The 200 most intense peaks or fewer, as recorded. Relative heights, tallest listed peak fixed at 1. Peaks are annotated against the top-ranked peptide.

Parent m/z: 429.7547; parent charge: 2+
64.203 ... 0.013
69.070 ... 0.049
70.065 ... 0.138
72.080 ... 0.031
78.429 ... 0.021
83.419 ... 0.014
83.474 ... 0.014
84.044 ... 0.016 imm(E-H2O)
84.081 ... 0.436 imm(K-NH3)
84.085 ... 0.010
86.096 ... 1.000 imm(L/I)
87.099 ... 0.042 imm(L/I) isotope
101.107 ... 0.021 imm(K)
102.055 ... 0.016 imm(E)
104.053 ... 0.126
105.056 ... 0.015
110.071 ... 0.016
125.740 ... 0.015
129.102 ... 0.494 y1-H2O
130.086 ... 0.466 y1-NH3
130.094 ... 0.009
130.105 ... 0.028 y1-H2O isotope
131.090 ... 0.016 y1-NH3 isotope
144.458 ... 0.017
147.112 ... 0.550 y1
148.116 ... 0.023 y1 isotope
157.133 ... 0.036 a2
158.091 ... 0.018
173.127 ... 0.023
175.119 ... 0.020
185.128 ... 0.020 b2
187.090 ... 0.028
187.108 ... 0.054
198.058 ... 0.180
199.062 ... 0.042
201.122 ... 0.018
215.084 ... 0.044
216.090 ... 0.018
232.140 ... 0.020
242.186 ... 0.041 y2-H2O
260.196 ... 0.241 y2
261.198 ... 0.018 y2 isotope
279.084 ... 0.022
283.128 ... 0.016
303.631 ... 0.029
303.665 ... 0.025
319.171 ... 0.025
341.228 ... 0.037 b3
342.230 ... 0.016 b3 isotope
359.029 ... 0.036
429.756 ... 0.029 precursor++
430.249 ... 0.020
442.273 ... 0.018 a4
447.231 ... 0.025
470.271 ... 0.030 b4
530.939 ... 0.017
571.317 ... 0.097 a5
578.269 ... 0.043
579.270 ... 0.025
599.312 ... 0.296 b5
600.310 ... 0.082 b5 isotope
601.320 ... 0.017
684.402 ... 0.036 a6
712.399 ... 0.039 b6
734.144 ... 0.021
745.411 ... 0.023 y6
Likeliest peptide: IAREEIK
How sure: 0.70
Runners-up: LAREEIK (0.25)
These differ only by I and L, which have the same mass.

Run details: The study covers Caenorhabditis elegans and Homo sapiens. Digestion: trypsin. The spectra come from Q Exactive HF, and fragmentation was by HCD.